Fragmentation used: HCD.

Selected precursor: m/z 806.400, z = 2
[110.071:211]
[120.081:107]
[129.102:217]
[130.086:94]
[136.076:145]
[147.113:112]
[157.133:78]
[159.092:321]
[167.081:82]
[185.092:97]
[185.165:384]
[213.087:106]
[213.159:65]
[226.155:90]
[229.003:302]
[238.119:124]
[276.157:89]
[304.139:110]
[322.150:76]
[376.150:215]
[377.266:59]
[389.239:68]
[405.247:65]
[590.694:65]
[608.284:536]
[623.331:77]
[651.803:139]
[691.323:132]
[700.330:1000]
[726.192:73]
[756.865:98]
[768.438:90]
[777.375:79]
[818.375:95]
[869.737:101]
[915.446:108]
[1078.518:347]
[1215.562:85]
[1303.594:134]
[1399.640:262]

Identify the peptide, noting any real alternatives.
VLPSHYYESFLEK [90%]

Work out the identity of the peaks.
700.330 y11^2
608.284 y9^2
185.165 a2
1078.518 y8
1399.640 y11
129.102 y1-18
110.071 immonium H
136.076 immonium Y
651.803 y10^2
691.323 y11-18^2
147.113 y1
304.139 int PSH-18
915.446 y7
120.081 immonium F
756.865 y12^2
185.092 int PS
130.086 y1-17
276.157 y2
1215.562 y9
167.081 int PS-18
623.331 y5
322.150 int PSH
389.239 y3
213.159 b2

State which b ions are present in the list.
b2.